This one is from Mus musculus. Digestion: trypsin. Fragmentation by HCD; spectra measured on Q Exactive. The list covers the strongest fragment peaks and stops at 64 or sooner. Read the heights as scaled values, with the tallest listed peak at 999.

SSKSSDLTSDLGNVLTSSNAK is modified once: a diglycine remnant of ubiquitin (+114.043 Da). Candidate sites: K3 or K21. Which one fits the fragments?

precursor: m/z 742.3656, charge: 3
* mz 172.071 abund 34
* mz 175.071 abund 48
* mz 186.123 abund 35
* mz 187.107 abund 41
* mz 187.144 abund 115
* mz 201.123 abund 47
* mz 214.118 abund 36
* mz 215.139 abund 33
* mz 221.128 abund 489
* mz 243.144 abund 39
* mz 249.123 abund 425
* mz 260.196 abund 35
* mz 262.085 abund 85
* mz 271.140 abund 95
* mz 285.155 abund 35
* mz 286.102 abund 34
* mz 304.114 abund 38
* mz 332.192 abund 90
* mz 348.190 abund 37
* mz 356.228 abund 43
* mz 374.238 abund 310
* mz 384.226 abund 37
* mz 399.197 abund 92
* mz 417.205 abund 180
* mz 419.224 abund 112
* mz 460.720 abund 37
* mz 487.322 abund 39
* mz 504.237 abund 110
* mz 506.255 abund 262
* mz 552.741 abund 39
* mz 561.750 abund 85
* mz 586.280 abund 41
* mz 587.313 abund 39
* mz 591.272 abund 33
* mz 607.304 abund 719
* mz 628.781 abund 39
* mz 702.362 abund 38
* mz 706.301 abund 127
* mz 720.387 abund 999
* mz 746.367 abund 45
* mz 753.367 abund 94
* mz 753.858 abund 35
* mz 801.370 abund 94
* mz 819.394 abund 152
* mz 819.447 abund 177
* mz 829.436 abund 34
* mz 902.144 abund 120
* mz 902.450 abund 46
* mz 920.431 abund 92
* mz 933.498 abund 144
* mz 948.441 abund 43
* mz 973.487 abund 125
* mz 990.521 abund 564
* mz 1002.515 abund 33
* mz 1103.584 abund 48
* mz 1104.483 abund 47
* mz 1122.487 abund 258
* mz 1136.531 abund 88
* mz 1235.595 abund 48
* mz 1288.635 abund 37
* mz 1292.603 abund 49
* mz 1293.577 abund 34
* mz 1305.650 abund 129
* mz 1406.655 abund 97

Compatible with y6 at 607.304, y7 at 720.387 and y10 at 990.521: K3. Not compatible: K21. The modification lies on K3, hence SSK(+114.04)SSDLTSDLGNVLTSSNAK.

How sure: confident
Ion assignments: 332.192 = y3; 419.224 = y4; 506.255 = y5; 607.304 = y6; 720.387 = y7; 819.447 = y8; 933.498 = y9; 990.521 = y10; 1305.650 = y13; 175.071 = b2; 417.205 = b3; 504.237 = b4; 591.272 = b5; 706.301 = b6; 819.394 = b7; 920.431 = b8; 460.720 = b8²⁺; 1122.487 = b10; 561.750 = b10²⁺; 1292.603 = b12; 1406.655 = b13; 753.367 = b14²⁺; 201.123 = y2-NH3; 973.487 = y10-NH3; 1288.635 = y13-NH3; 399.197 = b3-H2O; 801.370 = b7-H2O; 1104.483 = b10-H2O; 552.741 = b10-H2O²⁺; 172.071 = GN internal; 186.123 = NV-CO internal; 187.144 = LT-CO internal; 214.118 = NV internal; 215.139 = LT internal; 271.140 = GNV internal; 285.155 = LGN internal; 286.102 = TSD-H2O internal; 304.114 = TSD internal; 384.226 = LGNV internal